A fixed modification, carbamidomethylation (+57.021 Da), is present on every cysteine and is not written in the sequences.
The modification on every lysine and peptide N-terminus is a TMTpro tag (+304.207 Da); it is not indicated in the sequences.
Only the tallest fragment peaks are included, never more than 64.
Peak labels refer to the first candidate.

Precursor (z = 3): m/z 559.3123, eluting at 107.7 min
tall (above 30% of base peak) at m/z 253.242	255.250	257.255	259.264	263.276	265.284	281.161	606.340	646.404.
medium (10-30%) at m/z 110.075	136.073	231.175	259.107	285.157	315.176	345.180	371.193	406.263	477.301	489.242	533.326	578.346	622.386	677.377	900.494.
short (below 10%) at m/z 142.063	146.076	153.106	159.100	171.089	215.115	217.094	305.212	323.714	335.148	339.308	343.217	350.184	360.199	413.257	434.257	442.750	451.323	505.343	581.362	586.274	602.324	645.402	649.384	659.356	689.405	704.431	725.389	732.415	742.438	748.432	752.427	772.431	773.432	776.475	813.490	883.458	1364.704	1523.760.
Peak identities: y3 = 360.20 | y4 = 489.24 | y5 = 602.32 | y7 = 772.43 | y8 = 900.49 | b1 = 406.26 | b2 = 477.30 | b3 = 606.34 | b4 = 677.38 | y2-NH3 = 215.12 | y8-NH3 = 883.46 | b4-H2O = 659.36 | a3 = 578.35 | a4 = 649.38 | intact tag = 305.21
Candidates, best first: {"TAEAVQGLLEQGR": "99%"}
PTMs: only the fixed ones | Mass error: -4.5 ppm | Intensity explained: 18% | Residues the ladder does not order: G7-L8, Q11-R13

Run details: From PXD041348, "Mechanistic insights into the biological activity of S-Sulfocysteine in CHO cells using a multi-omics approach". Derived from Cricetulus griseus. Sample conditions: run type: fraction series; strain: CHO-K1 GS; material: cells; extract: tryptic peptides, high pH reversed-phase fraction; fraction: fraction 3. Enzymatic digestion was performed using trypsin. These spectra were measured on timsTOF Pro.